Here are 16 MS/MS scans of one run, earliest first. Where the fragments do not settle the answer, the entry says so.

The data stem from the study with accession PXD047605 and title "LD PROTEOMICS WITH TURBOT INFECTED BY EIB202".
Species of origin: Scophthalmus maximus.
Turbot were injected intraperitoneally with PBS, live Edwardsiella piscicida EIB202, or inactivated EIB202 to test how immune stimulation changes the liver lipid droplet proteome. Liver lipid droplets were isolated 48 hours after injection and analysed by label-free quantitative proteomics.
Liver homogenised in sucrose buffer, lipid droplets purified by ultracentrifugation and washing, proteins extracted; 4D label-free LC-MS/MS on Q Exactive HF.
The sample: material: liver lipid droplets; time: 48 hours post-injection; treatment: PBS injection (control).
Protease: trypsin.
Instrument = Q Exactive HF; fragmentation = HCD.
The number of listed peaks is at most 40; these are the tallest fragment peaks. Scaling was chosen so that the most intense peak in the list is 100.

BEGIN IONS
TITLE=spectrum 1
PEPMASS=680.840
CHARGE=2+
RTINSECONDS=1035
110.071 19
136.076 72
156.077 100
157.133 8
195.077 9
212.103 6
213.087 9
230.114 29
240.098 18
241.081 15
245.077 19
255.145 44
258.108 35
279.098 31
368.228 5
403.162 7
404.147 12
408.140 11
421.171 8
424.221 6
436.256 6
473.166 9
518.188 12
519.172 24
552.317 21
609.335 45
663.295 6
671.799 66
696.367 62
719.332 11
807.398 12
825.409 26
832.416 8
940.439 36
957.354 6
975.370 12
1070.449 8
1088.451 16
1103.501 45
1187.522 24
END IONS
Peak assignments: 719.332: y6, 832.416: y7, 696.367: b7-NH3, 825.409: b8-NH3, 157.133: a2
Likeliest peptide: ALENTLAETENR (about even)

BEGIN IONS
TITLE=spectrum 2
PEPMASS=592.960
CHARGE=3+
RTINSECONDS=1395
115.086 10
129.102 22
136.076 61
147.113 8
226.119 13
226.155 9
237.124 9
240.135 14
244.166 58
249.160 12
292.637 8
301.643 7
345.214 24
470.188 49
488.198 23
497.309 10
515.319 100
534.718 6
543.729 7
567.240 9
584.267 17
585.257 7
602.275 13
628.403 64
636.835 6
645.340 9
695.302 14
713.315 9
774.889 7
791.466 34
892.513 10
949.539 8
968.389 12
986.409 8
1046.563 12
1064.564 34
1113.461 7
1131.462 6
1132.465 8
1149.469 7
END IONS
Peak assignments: 147.113: y1, 244.166: y2, 345.214: y3, 515.319: y5, 628.403: y6, 791.466: y7, 892.513: y8, 949.539: y9, 1064.564: y10, 645.340: y12(2+), 488.198: b4, 585.257: b5, 713.315: b6, 986.409: b9, 1149.469: b10, 129.102: y1-H2O, 226.155: y2-H2O, 497.309: y5-H2O, 249.160: y5-H2O(2+), 240.135: b2-H2O, 470.188: b4-H2O, 567.240: b5-H2O, 695.302: b6-H2O, 968.389: b9-H2O, 1131.462: b10-H2O, 226.119: internal PQ, 136.076: Y immonium, 1132.465: b10-H2O isotope
Likeliest peptide: EKDDPQN(+0.98)GTYIGLTPK (almost certain)

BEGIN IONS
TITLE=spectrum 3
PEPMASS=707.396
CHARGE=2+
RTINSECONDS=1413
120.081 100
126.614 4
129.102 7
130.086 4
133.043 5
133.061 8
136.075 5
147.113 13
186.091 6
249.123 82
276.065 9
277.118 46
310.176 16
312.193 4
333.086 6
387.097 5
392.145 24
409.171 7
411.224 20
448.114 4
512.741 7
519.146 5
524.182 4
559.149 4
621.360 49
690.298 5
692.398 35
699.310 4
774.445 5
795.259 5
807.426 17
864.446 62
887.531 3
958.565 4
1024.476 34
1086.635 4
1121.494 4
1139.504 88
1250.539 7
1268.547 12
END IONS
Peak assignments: 774.445: y7, 887.531: y8, 958.565: y9, 1086.635: y10
Likeliest peptide: (+57.02)-AAQQAISQVVVSR (less likely)

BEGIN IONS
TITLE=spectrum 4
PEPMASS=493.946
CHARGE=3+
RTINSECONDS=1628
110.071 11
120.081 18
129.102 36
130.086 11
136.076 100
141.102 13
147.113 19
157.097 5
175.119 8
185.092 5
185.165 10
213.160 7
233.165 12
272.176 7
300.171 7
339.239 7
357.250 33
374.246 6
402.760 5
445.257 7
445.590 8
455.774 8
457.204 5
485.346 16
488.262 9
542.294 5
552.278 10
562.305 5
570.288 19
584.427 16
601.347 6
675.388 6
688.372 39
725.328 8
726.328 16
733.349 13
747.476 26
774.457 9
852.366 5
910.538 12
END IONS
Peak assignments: 147.113: y1, 357.250: y3, 485.346: y4, 747.476: y6, 374.246: y6(2+), 910.538: y7, 455.774: y7(2+), 457.204: b6, 570.288: b7, 733.349: b8, 129.102: y1-H2O, 130.086: y1-NH3, 339.239: y3-H2O, 552.278: b7-H2O, 542.294: a7, 157.097: internal T(-18.01)T-CO, 185.092: internal T(-18.01)T, 136.076: Y immonium
Likeliest peptide: GAT(-18.01)TSGLYYVKPLK (less likely); alternatively GATT(-18.01)SGLYYVKPLK (less likely); alternatively GATTS(-18.01)GLYYVKPLK (less likely)

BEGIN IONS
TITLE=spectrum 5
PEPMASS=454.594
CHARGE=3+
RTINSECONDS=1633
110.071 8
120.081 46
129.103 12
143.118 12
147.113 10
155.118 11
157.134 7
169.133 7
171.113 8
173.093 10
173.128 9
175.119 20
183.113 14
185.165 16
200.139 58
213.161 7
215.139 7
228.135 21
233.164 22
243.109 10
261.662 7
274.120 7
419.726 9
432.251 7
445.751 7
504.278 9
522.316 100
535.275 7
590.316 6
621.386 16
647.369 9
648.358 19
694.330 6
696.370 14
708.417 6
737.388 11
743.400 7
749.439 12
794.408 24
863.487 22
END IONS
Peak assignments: 175.119: y1, 522.316: y4, 261.662: y4(2+), 621.386: y5, 749.439: y6, 863.487: y7, 432.251: y7(2+), 228.135: b2, 200.139: a2, 243.109: internal NQ, 110.071: H immonium
Likeliest peptide: NLSAINQVPLHR (almost certain)

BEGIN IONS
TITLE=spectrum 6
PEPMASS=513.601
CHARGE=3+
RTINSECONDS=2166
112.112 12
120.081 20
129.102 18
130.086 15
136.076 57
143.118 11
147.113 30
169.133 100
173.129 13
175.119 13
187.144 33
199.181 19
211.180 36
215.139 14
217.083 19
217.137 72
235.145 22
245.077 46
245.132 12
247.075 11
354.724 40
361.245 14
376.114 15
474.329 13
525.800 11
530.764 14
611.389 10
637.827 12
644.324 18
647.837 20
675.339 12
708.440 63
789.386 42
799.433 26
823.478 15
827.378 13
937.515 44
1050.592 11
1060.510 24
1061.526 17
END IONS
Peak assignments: 147.113: y1, 361.245: y3, 474.329: y4, 611.389: y5, 708.440: y6, 354.724: y6(2+), 937.515: y8, 1050.592: y9, 525.800: y9(2+), 647.837: y11(2+), 245.132: b2, 129.102: y1-H2O, 130.086: y1-NH3, 217.137: a2
Likeliest peptide: LMDEINDPHLTIK (almost certain)

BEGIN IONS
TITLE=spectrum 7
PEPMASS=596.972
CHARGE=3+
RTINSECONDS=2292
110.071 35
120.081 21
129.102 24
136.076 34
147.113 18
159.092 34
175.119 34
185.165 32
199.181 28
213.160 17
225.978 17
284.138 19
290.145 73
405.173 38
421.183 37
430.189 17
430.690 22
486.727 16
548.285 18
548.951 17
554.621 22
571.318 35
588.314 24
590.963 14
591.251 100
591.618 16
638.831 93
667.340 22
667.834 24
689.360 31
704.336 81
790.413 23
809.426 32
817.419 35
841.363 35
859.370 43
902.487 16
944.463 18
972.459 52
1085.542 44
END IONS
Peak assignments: 175.119: y1, 290.145: y2, 405.173: y3, 591.251: y4, 704.336: y5, 817.419: y6, 859.370: b7, 430.189: b7(2+), 972.459: b8, 486.727: b8(2+), 1085.542: b9, 841.363: b7-H2O, 421.183: b7-H2O(2+), 944.463: a8, 590.963: precursor-H2O(3+), 110.071: H immonium, 136.076: Y immonium, 159.092: W immonium
Likeliest peptide: RHYDEGTLLIWN(+0.98)DR (about even)

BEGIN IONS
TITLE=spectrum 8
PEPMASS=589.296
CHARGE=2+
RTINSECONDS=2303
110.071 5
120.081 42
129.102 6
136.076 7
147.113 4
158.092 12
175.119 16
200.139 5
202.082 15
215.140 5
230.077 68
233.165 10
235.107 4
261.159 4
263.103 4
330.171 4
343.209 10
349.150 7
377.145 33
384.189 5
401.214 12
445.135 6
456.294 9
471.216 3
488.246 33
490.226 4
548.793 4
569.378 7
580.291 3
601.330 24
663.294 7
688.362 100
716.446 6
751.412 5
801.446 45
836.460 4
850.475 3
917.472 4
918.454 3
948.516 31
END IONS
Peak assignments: 175.119: y1, 401.214: y3, 488.246: y4, 601.330: y5, 688.362: y6, 801.446: y7, 948.516: y8, 230.077: b2, 377.145: b3, 490.226: b4, 158.092: y1-NH3, 384.189: y3-NH3, 471.216: y4-NH3, 202.082: a2, 349.150: a3, 580.291: precursor-H2O(2+), 233.165: internal FL-CO, 235.107: internal DF-CO, 261.159: internal FL, 263.103: internal DF, 120.081: F immonium
Likeliest peptide: (+57.02)-GDFLSISPER (more likely than not)

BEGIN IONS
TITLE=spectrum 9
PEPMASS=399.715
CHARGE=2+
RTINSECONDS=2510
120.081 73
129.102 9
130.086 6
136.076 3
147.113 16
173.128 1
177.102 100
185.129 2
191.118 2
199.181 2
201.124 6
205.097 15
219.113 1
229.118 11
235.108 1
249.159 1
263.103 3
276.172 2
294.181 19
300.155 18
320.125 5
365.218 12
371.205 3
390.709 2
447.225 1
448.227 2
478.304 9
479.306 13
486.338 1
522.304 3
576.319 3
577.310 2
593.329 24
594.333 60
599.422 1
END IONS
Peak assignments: 147.113: y1, 294.181: y2, 365.218: y3, 478.304: y4, 593.329: y5, 205.097: b2, 320.125: b3, 129.102: y1-H2O, 130.086: y1-NH3, 276.172: y2-H2O, 177.102: a2, 185.129: internal LA, 191.118: internal AF-CO, 201.124: internal DL-CO, 219.113: internal AF, 229.118: internal DL, 235.108: internal FD-CO, 263.103: internal FD, 300.155: internal DLA, 447.225: internal FDLA, 120.081: F immonium, 594.333: y5 isotope
Likeliest peptide: GFDLAFK at M+1 (almost certain)

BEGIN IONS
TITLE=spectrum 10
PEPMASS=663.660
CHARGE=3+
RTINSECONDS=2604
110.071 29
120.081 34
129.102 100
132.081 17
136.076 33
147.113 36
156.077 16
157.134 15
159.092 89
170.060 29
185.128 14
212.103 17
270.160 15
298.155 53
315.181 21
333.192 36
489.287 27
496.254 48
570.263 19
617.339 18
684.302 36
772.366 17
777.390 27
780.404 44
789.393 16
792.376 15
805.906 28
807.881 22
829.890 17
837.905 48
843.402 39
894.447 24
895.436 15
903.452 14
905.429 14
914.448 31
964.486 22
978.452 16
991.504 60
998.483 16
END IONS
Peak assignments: 147.113: y1, 333.192: y2, 489.287: y4, 617.339: y5, 780.404: y6, 894.447: y7, 991.504: y8, 496.254: y8(2+), 837.905: y14(2+), 315.181: b2, 998.483: b8, 129.102: y1-H2O, 805.906: y14-CH4SO(2+), 298.155: b2-NH3, 212.103: internal NP, 570.263: internal PPM(+15.99)ID, 684.302: internal PPM(+15.99)IDN, 136.076: Y immonium, 159.092: W immonium
Likeliest peptide: WKPPM(+15.99)IDNPNYQGVWK (highly likely)

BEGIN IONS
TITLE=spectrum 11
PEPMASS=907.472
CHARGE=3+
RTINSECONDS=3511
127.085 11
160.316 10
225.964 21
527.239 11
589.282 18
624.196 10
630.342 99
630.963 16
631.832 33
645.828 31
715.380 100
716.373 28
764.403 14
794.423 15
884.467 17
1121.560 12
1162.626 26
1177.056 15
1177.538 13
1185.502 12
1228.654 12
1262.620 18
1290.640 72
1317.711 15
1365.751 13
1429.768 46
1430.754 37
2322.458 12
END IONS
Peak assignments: -
Likeliest peptide: FVSSGIASSALGSGGESSIALPRERER (less likely); alternatively SFPIFLGLC(+57.02)APSTTVMSSRLSRHR (less likely)

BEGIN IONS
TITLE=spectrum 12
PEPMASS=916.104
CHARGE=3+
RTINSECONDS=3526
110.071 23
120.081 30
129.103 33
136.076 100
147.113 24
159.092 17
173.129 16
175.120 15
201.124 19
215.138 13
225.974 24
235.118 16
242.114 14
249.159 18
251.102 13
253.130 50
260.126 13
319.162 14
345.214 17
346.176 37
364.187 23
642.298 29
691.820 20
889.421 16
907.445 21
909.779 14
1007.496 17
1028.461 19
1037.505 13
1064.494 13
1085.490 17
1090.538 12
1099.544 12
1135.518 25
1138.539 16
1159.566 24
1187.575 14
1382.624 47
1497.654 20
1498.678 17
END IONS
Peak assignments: 147.113: y1, 319.162: y3, 642.298: y5, 1382.624: y12, 691.820: y12(2+), 1497.654: y13, 1028.461: y18(2+), 1135.518: y20(2+), 201.124: b2, 364.187: b3, 129.103: y1-H2O, 1138.539: y10-H2O, 346.176: b3-H2O, 173.129: a2, 215.138: internal IT, 251.102: internal SY, 110.071: H immonium, 136.076: Y immonium, 159.092: W immonium
Likeliest peptide: LSYITLDTDNIDPEGNETIWHN(+0.98)GK (highly likely)

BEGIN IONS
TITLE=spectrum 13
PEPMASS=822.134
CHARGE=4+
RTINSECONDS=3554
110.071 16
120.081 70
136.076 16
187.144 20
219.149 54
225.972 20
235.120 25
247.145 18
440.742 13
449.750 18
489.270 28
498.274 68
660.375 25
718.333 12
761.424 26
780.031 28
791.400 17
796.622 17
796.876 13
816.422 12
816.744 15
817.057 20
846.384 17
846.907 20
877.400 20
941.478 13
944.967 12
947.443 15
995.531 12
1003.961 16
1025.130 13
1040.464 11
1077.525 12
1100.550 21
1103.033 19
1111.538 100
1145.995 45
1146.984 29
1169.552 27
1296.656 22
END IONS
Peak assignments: 660.375: y5, 761.424: y6, 449.750: y7(2+), 995.531: y8, 498.274: y8(2+), 718.333: b12(2+), 1145.995: b19(2+), 440.742: y7-H2O(2+), 489.270: y8-H2O(2+), 187.144: a2, 110.071: H immonium, 120.081: F immonium, 136.076: Y immonium
Likeliest peptide: TLFQLC(+57.02)HYAVSN(+0.98)DEDHFPDPHTFIPQR (about even); alternatively TLFQLC(+57.02)HYAVSNDEDHFPDPHTFIPQR at M+1 (less likely)

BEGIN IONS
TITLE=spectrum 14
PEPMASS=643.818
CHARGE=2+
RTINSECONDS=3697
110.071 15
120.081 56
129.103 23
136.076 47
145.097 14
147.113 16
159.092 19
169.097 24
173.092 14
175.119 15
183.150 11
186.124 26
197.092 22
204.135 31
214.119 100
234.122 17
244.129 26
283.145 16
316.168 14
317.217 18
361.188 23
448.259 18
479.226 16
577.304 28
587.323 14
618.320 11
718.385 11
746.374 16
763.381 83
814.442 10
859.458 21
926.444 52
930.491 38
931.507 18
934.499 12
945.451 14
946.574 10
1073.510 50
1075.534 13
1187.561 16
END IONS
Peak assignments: 147.113: y1, 204.135: y2, 317.217: y3, 448.259: y4, 577.304: y5, 763.381: y6, 926.444: y7, 1073.510: y8, 1187.561: y9, 214.119: b2, 361.188: b3, 129.103: y1-H2O, 197.092: b2-NH3, 186.124: a2, 120.081: F immonium, 136.076: Y immonium, 159.092: W immonium
Likeliest peptide: VNFYWEMLGK (almost certain)

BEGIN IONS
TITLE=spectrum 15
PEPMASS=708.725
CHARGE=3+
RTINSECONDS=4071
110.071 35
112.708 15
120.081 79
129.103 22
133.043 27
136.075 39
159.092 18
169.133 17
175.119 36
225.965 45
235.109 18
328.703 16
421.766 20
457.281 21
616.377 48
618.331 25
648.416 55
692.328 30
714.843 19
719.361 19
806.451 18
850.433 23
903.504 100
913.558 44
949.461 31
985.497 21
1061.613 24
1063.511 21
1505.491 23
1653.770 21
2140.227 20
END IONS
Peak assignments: 175.119: y1, 806.451: y7, 903.504: y8, 648.416: b6, 421.766: b8(2+), 913.558: b9, 457.281: b9(2+), 120.081: F immonium, 133.043: C(cam) immonium
Likeliest peptide: ALRPPLPPAFC(+57.02)PAFSNIVR at M+1 (highly likely)

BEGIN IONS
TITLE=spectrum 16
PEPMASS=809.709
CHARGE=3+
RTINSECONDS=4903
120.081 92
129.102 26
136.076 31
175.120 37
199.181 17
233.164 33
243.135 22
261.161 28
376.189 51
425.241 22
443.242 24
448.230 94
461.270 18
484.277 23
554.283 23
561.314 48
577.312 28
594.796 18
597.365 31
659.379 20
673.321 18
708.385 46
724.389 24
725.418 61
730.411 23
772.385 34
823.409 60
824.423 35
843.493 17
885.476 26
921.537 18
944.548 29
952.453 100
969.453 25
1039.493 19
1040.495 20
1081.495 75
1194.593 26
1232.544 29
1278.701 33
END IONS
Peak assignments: 175.120: y1, 448.230: y3, 561.314: y4, 708.385: y5, 823.409: y6, 952.453: y7, 1081.495: y8, 1194.593: y9, 261.161: b2, 376.189: b3, 659.379: b6, 1232.544: b12, 233.164: a2, 243.135: internal LE, 120.081: F immonium
Likeliest peptide: IFDIGLGDDDGNLEEDFISWR at M+1 (almost certain)